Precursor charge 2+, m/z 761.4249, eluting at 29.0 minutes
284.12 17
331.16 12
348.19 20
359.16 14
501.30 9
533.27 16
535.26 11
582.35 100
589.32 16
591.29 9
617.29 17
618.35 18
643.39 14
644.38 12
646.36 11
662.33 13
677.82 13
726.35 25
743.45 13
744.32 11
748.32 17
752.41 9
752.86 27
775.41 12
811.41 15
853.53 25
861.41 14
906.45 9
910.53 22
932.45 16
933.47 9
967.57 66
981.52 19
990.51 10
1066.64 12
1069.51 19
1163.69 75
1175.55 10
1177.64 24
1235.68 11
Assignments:
  643.39 y6
  853.53 y8
  967.57 y10
  1066.64 y11
  1163.69 y12
  582.35 y12++
  359.16 b4
  331.16 a4
  284.12 internal GEP
Suggested sequence: ATGEPVGGPLGALVQR
Estimated probability: 90%
Modified residues: none; Intensity explained: 42%; Bonds covered: 5 of 15

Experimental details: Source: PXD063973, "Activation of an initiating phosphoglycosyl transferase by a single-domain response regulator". Source species: Myxococcus xanthus DK 1622. The sample: strain: DK1622 background; material: cells. Enzyme: trypsin. The mass spectrometer used was Orbitrap Exploris 480, with HCD as the fragmentation method.